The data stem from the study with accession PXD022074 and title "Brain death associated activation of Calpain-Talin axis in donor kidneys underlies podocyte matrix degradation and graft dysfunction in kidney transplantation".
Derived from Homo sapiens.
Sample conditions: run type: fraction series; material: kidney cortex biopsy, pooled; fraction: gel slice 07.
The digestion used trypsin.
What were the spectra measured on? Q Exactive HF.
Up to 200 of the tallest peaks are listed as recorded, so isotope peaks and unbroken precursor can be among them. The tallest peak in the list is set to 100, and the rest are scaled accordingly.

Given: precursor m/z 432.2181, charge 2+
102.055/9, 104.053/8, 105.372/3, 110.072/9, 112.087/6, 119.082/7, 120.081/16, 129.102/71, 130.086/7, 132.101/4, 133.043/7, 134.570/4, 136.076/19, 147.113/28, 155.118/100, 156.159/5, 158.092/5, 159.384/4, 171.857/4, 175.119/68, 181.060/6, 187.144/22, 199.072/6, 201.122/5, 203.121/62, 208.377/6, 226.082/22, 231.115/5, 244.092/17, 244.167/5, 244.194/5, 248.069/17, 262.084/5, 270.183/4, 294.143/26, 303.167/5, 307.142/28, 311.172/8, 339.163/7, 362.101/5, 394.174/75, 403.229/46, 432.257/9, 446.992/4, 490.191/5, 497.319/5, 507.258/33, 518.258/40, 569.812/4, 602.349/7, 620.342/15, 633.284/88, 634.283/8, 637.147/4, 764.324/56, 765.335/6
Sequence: ENLLSC(+57.02)K [confident, 99%]
Modifications: carbamidomethylation on C6 | Elemental formula: C35H62N10O13S | Mass error: -0.2 ppm | Matched intensity: 30% | Protein match: Exocyst complex component 4 (EXOC4, Q96A65) | Protein positions: 95-101 | Organism: Homo sapiens | Observed mass: 862.422 Da | Residues the ladder does not order: E1-N2
Annotated peaks: y_1 147.113 | y_2 307.142 | y_3 394.174 | y_4 507.258 | y_5 620.342 | b_2 244.092 | y_1-H2O 129.102 | y_1-NH3 130.086 | b_2-H2O 226.082 | b_3-H2O 339.163 | a_1 102.055 | Imm-C(cam) 133.043
Further peaks fit a co-eluting peptide: VMDDLDR (2+, m/z 432.20): y_1 175.119 | b_2 231.115 | y_3 403.229 | y_4 518.258 | y_5 633.284 | y_6 764.324